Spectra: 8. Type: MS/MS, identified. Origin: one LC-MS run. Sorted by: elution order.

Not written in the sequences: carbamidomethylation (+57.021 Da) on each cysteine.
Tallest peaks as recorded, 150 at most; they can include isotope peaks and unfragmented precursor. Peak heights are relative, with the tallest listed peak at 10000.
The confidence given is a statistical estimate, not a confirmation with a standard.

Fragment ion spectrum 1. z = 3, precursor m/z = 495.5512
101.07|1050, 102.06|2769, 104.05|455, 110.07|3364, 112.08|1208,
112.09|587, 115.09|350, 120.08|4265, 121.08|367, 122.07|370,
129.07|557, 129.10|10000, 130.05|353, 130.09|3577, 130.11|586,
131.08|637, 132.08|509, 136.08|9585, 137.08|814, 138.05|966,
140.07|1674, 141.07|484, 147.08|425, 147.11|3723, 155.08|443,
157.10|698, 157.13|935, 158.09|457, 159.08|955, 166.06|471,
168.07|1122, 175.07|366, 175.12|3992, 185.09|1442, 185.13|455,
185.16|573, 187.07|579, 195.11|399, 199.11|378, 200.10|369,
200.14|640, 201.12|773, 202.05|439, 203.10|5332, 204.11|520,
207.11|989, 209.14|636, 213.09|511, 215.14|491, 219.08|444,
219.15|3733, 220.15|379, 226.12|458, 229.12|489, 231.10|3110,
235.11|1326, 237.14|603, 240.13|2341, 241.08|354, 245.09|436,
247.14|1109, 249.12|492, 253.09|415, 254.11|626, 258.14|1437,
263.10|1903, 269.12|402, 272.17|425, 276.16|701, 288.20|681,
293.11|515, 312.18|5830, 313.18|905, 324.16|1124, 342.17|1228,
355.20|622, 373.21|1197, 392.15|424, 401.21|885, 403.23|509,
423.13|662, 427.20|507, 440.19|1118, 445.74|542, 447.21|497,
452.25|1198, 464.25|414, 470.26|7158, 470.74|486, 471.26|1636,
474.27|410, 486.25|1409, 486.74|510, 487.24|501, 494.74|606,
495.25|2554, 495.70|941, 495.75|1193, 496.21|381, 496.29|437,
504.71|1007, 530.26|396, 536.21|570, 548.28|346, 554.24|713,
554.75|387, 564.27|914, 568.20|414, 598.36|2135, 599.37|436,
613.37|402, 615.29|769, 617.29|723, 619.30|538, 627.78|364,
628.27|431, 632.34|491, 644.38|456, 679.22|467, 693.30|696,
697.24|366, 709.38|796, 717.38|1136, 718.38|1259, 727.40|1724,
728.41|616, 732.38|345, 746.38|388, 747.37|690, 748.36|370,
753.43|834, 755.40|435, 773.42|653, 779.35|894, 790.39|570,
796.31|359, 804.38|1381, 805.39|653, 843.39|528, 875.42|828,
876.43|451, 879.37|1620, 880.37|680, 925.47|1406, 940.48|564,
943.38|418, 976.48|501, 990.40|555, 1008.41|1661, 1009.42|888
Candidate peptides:
1. TEFVEGEEHDHR: secure, 99%
Mods: none | Monoisotopic mass: 1483.6328 Da | Share of listed intensity explained: 26% | Organism: Homo sapiens
Assigned peaks:
- 102.06: imm(E)
- 110.07: imm(H)
- 112.09: imm(R-NH3)
- 120.08: imm(F)
- 121.08: imm(F) iso1
- 158.09: y1-NH3+
- 175.12: y1+
- 203.10: a2+
- 204.11: a2+ iso1
- 213.09: b2-H2O+
- 231.10: b2+
- 312.18: y2+
- 313.18: y2+ iso1
- 427.20: y3+
- 440.19: y7++
- 504.71: y8++
- 554.24: y9++
- 564.27: y4+
- 627.78: y10++
- 693.30: y5+
- 879.37: y7+
- 880.37: y7+ iso1
- 990.40: y8-H2O+
- 1008.41: y8+
- 1009.42: y8+ iso1

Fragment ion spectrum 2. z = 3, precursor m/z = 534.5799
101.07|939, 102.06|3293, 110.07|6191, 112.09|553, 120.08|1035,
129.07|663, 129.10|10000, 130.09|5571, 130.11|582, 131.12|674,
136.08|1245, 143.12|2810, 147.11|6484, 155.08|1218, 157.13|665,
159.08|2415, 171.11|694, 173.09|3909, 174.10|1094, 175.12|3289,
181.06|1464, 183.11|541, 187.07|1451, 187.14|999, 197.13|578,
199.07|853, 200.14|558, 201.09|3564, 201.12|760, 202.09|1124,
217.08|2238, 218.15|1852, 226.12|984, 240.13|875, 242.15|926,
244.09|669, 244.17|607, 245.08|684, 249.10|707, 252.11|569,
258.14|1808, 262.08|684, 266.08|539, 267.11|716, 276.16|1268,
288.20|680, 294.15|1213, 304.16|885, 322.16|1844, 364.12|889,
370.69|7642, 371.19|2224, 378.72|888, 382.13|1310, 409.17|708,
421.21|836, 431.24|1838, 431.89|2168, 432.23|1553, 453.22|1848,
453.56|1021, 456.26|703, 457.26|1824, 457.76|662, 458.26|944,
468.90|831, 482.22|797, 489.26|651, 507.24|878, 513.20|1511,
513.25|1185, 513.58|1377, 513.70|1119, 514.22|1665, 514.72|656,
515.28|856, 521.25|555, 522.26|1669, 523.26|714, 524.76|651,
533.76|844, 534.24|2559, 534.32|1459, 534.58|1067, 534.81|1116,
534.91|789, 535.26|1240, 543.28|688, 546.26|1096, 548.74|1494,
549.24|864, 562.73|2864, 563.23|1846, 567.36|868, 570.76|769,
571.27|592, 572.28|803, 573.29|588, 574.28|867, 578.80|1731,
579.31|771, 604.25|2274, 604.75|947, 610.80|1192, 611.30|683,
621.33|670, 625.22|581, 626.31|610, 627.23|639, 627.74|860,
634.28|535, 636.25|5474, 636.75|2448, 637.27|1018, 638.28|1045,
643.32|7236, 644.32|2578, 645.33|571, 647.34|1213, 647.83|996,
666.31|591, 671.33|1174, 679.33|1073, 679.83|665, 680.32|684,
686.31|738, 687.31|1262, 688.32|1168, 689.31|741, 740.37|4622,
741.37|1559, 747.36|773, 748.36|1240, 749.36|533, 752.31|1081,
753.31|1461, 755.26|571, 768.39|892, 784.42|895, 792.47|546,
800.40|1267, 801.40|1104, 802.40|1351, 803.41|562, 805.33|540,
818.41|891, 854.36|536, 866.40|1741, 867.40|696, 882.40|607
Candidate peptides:
1. DEHNEERDVM(+15.99)LAK: secure, 99%
Mods: oxidation on M10 | Monoisotopic mass: 1600.7151 Da | Share of listed intensity explained: 33% | Organism: Homo sapiens
Assigned peaks:
- 102.06: imm(E)
- 110.07: imm(H)
- 112.09: imm(R-NH3)
- 129.10: y1-H2O+
- 130.09: y1-NH3+
- 130.11: y1-H2O+ iso1
- 147.11: y1+
- 200.14: y2-H2O+
- 201.12: y2-NH3+
- 217.08: a2+
- 218.15: y2+
- 245.08: b2+
- 364.12: b3-H2O+
- 382.13: b3+
- 453.22: y11+++
- 453.56: y11+++ iso1
- 457.26: y8-CH4SO++
- 457.76: y8-CH4SO++ iso1
- 489.26: y8++
- 513.20: b8++
- 513.70: b8++ iso1
- 534.58: precursor+++
- 534.91: precursor+++ iso1
- 562.73: b9++
- 563.23: b9++ iso1
- 578.80: y10-CH4SO++
- 579.31: y10-CH4SO++ iso1
- 610.80: y10++
- 611.30: y10++ iso1
- 625.22: b5+
- 627.74: b10-NH3++
- 636.25: b10++
- 636.75: b10++ iso1
- 679.33: y11++
- 679.83: y11++ iso1

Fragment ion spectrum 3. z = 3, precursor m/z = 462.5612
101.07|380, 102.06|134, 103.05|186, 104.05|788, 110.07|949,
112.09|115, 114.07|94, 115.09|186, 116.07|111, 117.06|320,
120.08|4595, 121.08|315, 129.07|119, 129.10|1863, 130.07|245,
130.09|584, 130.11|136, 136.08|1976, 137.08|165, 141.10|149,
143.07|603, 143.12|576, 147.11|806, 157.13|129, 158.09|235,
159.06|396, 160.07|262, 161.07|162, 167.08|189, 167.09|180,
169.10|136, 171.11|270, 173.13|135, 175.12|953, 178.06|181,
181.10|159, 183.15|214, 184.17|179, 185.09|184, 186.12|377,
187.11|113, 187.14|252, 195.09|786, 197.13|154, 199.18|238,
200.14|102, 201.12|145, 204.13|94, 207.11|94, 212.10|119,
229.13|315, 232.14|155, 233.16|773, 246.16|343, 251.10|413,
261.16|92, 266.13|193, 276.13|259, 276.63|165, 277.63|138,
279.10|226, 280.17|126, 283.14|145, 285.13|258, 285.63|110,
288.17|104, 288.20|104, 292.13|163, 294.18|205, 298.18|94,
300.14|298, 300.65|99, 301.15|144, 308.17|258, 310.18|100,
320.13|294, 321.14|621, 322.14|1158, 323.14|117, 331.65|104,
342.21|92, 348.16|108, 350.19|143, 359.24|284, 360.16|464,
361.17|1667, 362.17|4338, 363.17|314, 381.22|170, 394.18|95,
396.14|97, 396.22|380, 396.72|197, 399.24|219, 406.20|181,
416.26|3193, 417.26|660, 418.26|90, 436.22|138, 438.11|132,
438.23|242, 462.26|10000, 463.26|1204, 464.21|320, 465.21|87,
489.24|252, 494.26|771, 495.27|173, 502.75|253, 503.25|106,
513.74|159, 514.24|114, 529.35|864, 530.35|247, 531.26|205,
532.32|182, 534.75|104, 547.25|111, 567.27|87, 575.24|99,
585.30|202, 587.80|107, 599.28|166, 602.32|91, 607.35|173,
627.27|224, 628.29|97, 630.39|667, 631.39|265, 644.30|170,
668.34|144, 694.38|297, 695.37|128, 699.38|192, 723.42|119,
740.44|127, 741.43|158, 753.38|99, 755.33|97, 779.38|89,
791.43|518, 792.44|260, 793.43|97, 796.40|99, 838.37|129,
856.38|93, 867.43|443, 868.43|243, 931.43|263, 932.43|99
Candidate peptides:
1. FLGHAQM(+15.99)FGSFK: secure, 99%
Mods: oxidation on M7 | Monoisotopic mass: 1384.6598 Da | Share of listed intensity explained: 22% | Organism: Homo sapiens
Assigned peaks:
- 101.07: imm(Q)
- 104.05: imm(M)
- 110.07: imm(H)
- 120.08: imm(F)
- 121.08: imm(F) iso1
- 129.10: y1-H2O+
- 130.09: y1-NH3+
- 130.11: y1-H2O+ iso1
- 147.11: y1+
- 233.16: a2+
- 261.16: b2+
- 266.13: internal-GHA
- 292.13: internal-FGS
- 294.18: y2+
- 308.17: internal-LGH
- 438.23: y4+
- 502.75: y9-CH4SO++
- 503.25: y9-CH4SO++ iso1
- 534.75: y9++
- 585.30: y5+
- 668.34: y6-CH4SO+
- 796.40: y7-CH4SO+
- 867.43: y8-CH4SO+
- 868.43: y8-CH4SO+ iso1
- 931.43: y8+
- 932.43: y8+ iso1
Further peaks fit a co-eluting peptide: GKDYYQTLGLAR/3 at m/z 462.25, with y1+ 175.12, b2+ 186.12, y2+ 246.16, b3+ 301.15, y3+ 359.24, y4+ 416.26, b4+ 464.21, y5+ 529.35, b5+ 627.27, y6+ 630.39, b6+ 755.33, b7+ 856.38

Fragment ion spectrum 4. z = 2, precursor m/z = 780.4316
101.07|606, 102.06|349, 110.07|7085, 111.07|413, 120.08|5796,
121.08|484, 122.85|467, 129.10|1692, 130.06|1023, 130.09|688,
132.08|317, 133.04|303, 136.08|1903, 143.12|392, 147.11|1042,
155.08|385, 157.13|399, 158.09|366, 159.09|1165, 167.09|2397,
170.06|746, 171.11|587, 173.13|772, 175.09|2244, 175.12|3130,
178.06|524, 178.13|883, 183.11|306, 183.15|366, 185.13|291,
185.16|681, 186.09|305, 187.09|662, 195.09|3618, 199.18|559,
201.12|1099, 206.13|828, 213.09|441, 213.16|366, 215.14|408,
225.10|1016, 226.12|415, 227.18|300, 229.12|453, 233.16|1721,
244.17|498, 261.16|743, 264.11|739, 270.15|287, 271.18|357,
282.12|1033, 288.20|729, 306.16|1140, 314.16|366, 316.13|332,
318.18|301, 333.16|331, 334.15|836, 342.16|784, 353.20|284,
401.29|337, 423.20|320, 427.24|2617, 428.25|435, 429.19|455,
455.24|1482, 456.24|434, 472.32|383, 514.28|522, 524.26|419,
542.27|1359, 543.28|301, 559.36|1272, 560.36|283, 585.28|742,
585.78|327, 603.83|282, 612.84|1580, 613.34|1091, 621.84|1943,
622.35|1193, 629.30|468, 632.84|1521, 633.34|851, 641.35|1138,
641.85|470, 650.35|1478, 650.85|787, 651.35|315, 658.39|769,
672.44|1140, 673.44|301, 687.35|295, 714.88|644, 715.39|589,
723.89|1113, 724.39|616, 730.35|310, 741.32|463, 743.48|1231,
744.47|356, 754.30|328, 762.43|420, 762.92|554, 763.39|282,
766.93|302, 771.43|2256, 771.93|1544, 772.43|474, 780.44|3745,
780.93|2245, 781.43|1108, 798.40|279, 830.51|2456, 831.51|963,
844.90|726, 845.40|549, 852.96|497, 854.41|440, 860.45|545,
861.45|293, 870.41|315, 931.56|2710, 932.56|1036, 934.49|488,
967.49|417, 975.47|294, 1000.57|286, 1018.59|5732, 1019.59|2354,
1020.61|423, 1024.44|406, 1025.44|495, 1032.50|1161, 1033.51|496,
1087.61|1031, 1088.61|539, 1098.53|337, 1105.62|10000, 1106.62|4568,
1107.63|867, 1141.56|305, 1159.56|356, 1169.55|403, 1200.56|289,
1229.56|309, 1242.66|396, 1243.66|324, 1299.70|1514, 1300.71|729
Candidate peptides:
1. LFGHSSTSALSAILR: secure, 99%
Mods: none | Monoisotopic mass: 1558.8467 Da | Share of listed intensity explained: 67% | Organism: Homo sapiens
Assigned peaks:
- 110.07: imm(H)
- 111.07: imm(H) iso1
- 120.08: imm(F)
- 121.08: imm(F) iso1
- 157.13: internal-AL-CO
- 158.09: y1-NH3+
- 167.09: internal-GH-CO
- 173.13: internal-LS-CO
- 175.12: y1+
- 183.11: internal-LS-H2O
- 185.13: internal-AL
- 195.09: internal-GH
- 199.18: internal-IL-CO
- 201.12: internal-LS
- 225.10: internal-HS
- 227.18: internal-IL
- 233.16: a2+
- 261.16: b2+
- 264.11: internal-GHS-H2O
- 271.18: y2-NH3+
- 282.12: internal-GHS
- 288.20: y2+
- 318.18: b3+
- 342.16: internal-FGH
- 401.29: y3+
- 427.24: a4+
- 428.25: a4+ iso1
- 429.19: internal-FGHS
- 455.24: b4+
- 456.24: b4+ iso1
- 472.32: y4+
- 514.28: a5+
- 542.27: b5+
- 543.28: b5+ iso1
- 559.36: y5+
- 560.36: y5+ iso1
- 612.84: y12-H2O++
- 613.34: y12-H2O++ iso1
- 621.84: y12++
- 622.35: y12++ iso1
- 629.30: b6+
- 641.35: y13-H2O++
- 641.85: y13-H2O++ iso1
- 650.35: y13++
- 650.85: y13++ iso1
- 651.35: y13++ iso2
- 672.44: y6+
- 673.44: y6+ iso1
- 714.88: y14-H2O++
- 715.39: y14-H2O++ iso1
- 723.89: y14++
- 724.39: y14++ iso1
- 730.35: b7+
- 743.48: y7+
- 744.47: y7+ iso1
- 771.43: precursor-H2O++
- 771.93: precursor-H2O++ iso1
- 772.43: precursor-H2O++ iso2
- 830.51: y8+
- 831.51: y8+ iso1
- 870.41: b9-H2O+
- 931.56: y9+
- 932.56: y9+ iso1
- 1000.57: y10-H2O+
- 1018.59: y10+
- 1019.59: y10+ iso1
- 1087.61: y11-H2O+
- 1088.61: y11-H2O+ iso1
- 1105.62: y11+
- 1106.62: y11+ iso1
- 1107.63: y11+ iso2
- 1141.56: b12-H2O+
- 1299.70: y13+
- 1300.71: y13+ iso1

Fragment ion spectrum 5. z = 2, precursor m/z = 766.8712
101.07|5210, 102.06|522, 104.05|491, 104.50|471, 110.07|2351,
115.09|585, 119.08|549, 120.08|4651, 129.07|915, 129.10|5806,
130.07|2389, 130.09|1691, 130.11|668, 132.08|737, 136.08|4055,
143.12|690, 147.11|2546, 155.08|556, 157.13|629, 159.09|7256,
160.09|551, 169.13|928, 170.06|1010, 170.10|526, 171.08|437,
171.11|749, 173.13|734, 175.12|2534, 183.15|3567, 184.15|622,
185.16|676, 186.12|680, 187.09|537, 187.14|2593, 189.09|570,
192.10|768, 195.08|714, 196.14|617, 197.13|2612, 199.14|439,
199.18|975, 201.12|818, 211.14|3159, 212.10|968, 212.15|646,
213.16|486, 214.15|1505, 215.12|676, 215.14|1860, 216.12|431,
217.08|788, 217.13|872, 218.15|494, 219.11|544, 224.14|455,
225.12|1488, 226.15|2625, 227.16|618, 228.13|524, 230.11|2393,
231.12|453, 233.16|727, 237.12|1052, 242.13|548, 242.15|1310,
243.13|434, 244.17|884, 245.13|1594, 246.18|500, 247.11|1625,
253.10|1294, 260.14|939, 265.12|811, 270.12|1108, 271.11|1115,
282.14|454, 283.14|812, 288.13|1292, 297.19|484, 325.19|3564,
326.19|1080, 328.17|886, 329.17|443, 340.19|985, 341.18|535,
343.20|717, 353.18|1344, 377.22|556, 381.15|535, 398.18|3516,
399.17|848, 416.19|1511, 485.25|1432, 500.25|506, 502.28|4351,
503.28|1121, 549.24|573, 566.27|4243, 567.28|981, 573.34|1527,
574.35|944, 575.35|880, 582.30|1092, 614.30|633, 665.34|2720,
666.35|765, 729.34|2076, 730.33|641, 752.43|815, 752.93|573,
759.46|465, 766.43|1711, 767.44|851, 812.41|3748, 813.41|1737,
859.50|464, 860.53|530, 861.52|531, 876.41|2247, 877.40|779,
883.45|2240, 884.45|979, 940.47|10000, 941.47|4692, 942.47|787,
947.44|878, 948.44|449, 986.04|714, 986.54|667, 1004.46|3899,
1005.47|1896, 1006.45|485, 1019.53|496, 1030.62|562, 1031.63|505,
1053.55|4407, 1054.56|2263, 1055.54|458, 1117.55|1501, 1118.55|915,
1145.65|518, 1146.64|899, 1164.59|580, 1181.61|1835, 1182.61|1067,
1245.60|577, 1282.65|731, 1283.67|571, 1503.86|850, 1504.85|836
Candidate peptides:
1. WTQLGAFYPFM(+15.99)R: secure, 99%
Mods: oxidation on M11 | Monoisotopic mass: 1531.7282 Da | Share of listed intensity explained: 51% | Organism: Homo sapiens
Assigned peaks:
- 101.07: imm(Q)
- 104.05: imm(M)
- 120.08: imm(F)
- 136.08: imm(Y)
- 159.09: imm(W)
- 160.09: imm(W) iso1
- 175.12: y1+
- 242.15: internal-LGA
- 260.14: a2+
- 270.12: b2-H2O+
- 288.13: b2+
- 325.19: internal-TQL-H2O
- 326.19: internal-TQL-H2O iso1
- 343.20: internal-TQL
- 398.18: b3-H2O+
- 416.19: b3+
- 502.28: y4-CH4SO+
- 503.28: y4-CH4SO+ iso1
- 549.24: y4-NH3+
- 566.27: y4+
- 567.28: y4+ iso1
- 665.34: y5-CH4SO+
- 666.35: y5-CH4SO+ iso1
- 729.34: y5+
- 730.33: y5+ iso1
- 812.41: y6-CH4SO+
- 813.41: y6-CH4SO+ iso1
- 876.41: y6+
- 883.45: y7-CH4SO+
- 884.45: y7-CH4SO+ iso1
- 940.47: y8-CH4SO+
- 941.47: y8-CH4SO+ iso1
- 942.47: y8-CH4SO+ iso2
- 947.44: y7+
- 948.44: y7+ iso1
- 1004.46: y8+
- 1005.47: y8+ iso1
- 1053.55: y9-CH4SO+
- 1054.56: y9-CH4SO+ iso1
- 1117.55: y9+
- 1118.55: y9+ iso1
- 1181.61: y10-CH4SO+
- 1182.61: y10-CH4SO+ iso1
- 1245.60: y10+
- 1282.65: y11-CH4SO+
- 1283.67: y11-CH4SO+ iso1

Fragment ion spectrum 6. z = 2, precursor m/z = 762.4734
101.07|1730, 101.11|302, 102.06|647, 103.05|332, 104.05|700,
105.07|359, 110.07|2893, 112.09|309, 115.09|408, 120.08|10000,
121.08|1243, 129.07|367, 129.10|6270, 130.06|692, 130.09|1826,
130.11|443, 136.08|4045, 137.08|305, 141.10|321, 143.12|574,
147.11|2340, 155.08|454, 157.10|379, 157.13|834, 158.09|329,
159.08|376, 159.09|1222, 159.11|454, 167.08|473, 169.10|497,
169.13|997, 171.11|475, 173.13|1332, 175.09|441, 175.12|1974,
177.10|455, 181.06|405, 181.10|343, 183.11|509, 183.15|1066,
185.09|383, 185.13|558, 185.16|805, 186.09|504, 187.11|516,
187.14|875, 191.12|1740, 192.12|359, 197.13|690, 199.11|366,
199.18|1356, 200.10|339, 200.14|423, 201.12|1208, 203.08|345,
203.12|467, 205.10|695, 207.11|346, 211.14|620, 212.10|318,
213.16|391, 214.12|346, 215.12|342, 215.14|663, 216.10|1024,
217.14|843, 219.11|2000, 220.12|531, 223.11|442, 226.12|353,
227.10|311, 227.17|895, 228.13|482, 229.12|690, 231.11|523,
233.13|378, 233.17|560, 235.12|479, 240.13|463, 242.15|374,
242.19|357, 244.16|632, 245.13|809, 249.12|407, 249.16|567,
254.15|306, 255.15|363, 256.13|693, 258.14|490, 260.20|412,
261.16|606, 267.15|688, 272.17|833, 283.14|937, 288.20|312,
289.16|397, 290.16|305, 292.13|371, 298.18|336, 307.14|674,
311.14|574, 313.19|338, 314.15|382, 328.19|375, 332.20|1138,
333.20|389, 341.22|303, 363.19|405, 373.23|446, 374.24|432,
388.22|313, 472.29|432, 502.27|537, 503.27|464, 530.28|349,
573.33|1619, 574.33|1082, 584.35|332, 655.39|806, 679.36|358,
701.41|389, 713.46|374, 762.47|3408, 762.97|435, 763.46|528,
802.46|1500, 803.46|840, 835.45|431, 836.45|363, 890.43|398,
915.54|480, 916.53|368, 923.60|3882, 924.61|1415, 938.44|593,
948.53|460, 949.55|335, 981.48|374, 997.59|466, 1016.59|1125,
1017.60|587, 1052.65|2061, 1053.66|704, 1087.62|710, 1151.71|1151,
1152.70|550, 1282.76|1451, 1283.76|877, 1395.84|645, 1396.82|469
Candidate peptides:
1. KLMVEPLQAILIR: probable, 90%
Mods: none | Monoisotopic mass: 1522.9269 Da | Share of listed intensity explained: 20% | Organism: Homo sapiens
Assigned peaks:
- 101.07: imm(Q)
- 101.11: a1+
- 102.06: imm(E)
- 104.05: imm(M)
- 112.09: imm(R-NH3)
- 158.09: y1-NH3+
- 175.12: y1+
- 242.19: b2+
- 288.20: y2+
- 373.23: b3+
- 472.29: b4+
- 713.46: y6+
- 762.47: precursor++
- 762.97: precursor++ iso1
- 923.60: y8+
- 924.61: y8+ iso1
- 1052.65: y9+
- 1053.66: y9+ iso1
- 1151.71: y10+
- 1152.70: y10+ iso1
- 1282.76: y11+
- 1283.76: y11+ iso1
- 1395.84: y12+

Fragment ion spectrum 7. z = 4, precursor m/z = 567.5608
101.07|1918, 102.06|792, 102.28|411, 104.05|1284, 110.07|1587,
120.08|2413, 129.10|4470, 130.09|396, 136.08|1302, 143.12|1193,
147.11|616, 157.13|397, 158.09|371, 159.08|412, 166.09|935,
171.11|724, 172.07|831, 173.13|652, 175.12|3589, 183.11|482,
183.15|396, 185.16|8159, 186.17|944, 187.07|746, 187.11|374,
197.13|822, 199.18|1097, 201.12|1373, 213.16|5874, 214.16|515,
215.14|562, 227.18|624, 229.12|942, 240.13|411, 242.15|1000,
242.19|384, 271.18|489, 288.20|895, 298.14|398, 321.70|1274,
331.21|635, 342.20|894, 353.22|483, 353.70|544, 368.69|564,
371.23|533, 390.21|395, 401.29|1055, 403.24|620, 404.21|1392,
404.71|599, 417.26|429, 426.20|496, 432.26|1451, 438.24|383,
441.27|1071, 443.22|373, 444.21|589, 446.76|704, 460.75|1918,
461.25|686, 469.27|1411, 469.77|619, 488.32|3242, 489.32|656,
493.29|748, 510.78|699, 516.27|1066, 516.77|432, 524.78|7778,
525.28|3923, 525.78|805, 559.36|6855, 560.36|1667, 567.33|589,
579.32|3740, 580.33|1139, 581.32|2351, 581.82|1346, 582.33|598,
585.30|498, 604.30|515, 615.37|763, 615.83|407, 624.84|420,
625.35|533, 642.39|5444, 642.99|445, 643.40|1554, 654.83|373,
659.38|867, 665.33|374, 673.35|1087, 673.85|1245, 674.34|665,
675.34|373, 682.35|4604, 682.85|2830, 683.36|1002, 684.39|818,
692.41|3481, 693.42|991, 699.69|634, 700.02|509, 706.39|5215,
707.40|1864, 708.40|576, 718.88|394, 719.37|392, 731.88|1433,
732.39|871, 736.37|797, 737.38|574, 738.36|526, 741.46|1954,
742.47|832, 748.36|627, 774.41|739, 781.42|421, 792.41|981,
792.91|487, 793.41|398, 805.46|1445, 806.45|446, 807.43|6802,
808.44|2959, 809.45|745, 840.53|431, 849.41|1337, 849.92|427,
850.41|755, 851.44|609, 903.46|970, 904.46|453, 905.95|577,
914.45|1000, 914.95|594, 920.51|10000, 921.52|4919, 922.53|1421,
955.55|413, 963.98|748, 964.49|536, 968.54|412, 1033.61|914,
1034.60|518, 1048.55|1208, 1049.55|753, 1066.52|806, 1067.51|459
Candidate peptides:
1. KVQHQDALQISDVVM(+15.99)ASLLR: secure, 99%
Mods: oxidation on M15 | Monoisotopic mass: 2266.2104 Da | Share of listed intensity explained: 44% | Organism: Homo sapiens
Assigned peaks:
- 101.07: imm(Q)
- 104.05: imm(M)
- 110.07: imm(H)
- 158.09: y1-NH3+
- 175.12: y1+
- 271.18: y2-NH3+
- 288.20: y2+
- 321.70: y6-CH4SO++
- 353.70: y6++
- 368.69: b6++
- 371.23: y7-CH4SO++
- 401.29: y3+
- 403.24: y7++
- 404.21: b7++
- 404.71: b7++ iso1
- 444.21: internal-QISD
- 460.75: b8++
- 461.25: b8++ iso1
- 488.32: y4+
- 489.32: y4+ iso1
- 493.29: b4+
- 516.27: b9-NH3++
- 516.77: b9-NH3++ iso1
- 524.78: b9++
- 525.28: b9++ iso1
- 525.78: b9++ iso2
- 559.36: y5+
- 560.36: y5+ iso1
- 581.32: b10++
- 581.82: b10++ iso1
- 582.33: b10++ iso2
- 615.83: b11-H2O++
- 624.84: b11++
- 642.39: y6-CH4SO+
- 673.35: b12-H2O++
- 673.85: b12-H2O++ iso1
- 682.35: b12++
- 682.85: b12++ iso1
- 683.36: b12++ iso2
- 706.39: y6+
- 707.40: y6+ iso1
- 708.40: y6+ iso2
- 731.88: b13++
- 732.39: b13++ iso1
- 736.37: b6+
- 737.38: b6+ iso1
- 741.46: y7-CH4SO+
- 742.47: y7-CH4SO+ iso1
- 781.42: b14++
- 805.46: y7+
- 840.53: y8-CH4SO+
- 903.46: b8-NH3+
- 904.46: b8-NH3+ iso1
- 1048.55: b9+
- 1049.55: b9+ iso1
Further peaks fit a co-eluting peptide: VLLDIFTGVR/2 at m/z 566.84, with b2+ 213.16, y3+ 331.21, y4+ 432.26, b4+ 441.27, y5+ 579.32, y6+ 692.41, y7+ 807.43, y8+ 920.51, y9+ 1033.61

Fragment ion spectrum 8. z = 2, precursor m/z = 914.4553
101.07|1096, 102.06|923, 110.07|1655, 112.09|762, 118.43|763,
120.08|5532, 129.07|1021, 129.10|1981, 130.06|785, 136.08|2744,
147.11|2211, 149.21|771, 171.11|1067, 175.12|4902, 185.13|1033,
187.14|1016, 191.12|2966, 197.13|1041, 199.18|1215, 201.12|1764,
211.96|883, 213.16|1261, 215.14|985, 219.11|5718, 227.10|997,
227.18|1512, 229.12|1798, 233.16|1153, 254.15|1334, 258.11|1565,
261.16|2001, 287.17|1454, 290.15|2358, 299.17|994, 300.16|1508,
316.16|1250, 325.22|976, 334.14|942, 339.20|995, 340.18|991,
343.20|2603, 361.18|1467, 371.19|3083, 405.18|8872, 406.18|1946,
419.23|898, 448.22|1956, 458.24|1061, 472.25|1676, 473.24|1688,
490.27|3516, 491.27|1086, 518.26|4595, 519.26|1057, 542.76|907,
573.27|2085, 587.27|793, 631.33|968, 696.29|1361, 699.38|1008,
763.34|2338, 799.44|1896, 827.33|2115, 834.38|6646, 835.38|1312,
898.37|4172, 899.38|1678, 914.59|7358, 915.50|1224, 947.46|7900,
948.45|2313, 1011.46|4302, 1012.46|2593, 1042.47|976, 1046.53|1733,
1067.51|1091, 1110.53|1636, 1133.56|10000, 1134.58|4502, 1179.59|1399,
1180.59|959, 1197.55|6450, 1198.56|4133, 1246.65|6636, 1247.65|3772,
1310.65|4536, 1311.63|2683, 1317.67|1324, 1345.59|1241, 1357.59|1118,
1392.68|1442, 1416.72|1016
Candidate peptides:
1. FAADIISVLAMTM(+15.99)SGER: probable, 95%
Mods: oxidation on M13 | Monoisotopic mass: 1826.8907 Da | Share of listed intensity explained: 60% | Organism: Homo sapiens
Assigned peaks:
- 102.06: imm(E)
- 112.09: imm(R-NH3)
- 120.08: imm(F)
- 175.12: y1+
- 191.12: a2+
- 219.11: b2+
- 258.11: internal-AAD
- 290.15: b3+
- 300.16: internal-ADI
- 361.18: y3+
- 371.19: internal-AADI
- 405.18: b4+
- 406.18: b4+ iso1
- 448.22: y4+
- 490.27: a5+
- 491.27: a5+ iso1
- 518.26: b5+
- 519.26: b5+ iso1
- 696.29: y6+
- 763.34: y7-CH4SO+
- 799.44: b8-H2O+
- 827.33: y7+
- 834.38: y8-CH4SO+
- 835.38: y8-CH4SO+ iso1
- 898.37: y8+
- 947.46: y9-CH4SO+
- 1011.46: y9+
- 1012.46: y9+ iso1
- 1046.53: y10-CH4SO+
- 1110.53: y10+
- 1133.56: y11-CH4SO+
- 1197.55: y11+
- 1198.56: y11+ iso1
- 1246.65: y12-CH4SO+
- 1247.65: y12-CH4SO+ iso1
- 1310.65: y12+

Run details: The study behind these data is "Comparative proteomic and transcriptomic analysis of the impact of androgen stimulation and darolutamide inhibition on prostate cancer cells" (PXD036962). Species sampled: Homo sapiens. The sample: strain: VCaP; material: prostate cancer cell line. The protein sample was treated with trypsin for digestion. The instrument in this experiment was Q Exactive Plus; ions were fragmented by HCD.